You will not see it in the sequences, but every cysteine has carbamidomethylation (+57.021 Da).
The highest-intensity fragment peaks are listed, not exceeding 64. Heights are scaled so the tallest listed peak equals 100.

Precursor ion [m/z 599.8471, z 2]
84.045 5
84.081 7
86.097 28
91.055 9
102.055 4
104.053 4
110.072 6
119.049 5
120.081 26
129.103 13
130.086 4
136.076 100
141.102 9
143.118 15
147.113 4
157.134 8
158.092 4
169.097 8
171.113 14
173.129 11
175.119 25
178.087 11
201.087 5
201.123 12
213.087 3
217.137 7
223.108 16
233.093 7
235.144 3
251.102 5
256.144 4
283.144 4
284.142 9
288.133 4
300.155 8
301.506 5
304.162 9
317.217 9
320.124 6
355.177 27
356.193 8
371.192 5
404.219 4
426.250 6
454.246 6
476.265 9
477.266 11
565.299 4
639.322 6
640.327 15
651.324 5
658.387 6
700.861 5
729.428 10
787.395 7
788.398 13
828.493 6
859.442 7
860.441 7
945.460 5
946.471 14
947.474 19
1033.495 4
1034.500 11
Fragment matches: y1 at 175.119; y6 at 658.387; y7 at 729.428; y8 at 828.493; b2 at 171.113; b3 at 300.155; b4 at 371.192; y1-NH3 at 158.092; a2 at 143.118; imm E-H2O at 84.045; imm L/I at 86.097; imm E at 102.055
Possible identities:
* AVEAVAADLIAR [high, 99%]
Cleavages seen: 6 of 11
Protein's organism: Streptomyces peucetius
Precursor neutral mass: 1197.680 Da
Order not shown by the fragments: A1-V2, A7-A11

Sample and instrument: The sample originates from Streptomyces peucetius subsp. caesius. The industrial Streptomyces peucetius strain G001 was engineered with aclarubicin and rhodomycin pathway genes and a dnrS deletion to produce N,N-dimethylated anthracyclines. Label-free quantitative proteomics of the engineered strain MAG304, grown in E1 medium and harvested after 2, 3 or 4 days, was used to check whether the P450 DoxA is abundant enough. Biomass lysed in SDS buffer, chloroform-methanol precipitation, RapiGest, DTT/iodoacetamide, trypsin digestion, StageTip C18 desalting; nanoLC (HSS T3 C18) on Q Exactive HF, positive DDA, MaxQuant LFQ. For digestion, trypsin was used. These are HCD spectra acquired on Q Exactive HF.